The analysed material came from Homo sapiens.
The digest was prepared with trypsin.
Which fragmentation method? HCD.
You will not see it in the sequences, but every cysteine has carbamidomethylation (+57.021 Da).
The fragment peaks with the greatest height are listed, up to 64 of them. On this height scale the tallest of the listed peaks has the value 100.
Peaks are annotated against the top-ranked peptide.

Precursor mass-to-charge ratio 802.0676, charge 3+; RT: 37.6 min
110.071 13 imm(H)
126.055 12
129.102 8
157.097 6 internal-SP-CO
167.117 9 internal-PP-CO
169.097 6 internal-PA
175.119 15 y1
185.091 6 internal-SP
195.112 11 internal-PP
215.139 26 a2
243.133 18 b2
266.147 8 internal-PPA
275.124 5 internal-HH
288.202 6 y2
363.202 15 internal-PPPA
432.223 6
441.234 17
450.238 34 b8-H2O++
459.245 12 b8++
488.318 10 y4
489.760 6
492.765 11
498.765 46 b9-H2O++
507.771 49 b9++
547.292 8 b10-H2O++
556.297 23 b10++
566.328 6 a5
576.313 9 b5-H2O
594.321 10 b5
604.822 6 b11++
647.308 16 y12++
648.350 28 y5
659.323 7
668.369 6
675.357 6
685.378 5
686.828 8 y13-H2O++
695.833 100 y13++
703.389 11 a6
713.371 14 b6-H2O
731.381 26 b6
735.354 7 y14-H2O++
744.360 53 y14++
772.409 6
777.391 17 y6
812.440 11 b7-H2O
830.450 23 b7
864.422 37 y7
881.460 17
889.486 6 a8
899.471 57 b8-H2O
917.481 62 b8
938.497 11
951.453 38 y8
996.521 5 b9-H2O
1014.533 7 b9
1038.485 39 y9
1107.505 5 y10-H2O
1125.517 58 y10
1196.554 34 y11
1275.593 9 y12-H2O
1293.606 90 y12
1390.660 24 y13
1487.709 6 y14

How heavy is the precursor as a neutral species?
Applying (m/z − 1.00728) × 3 yields 2403.181 Da.

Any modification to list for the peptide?
None to report.

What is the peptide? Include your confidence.
ELLTHHVSPPPASSSSECSLIR 0.99

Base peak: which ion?
The annotation at m/z 695.833 is y13++, which stands for the last 13 residues (PPASSSSECSLIR), charge 2+.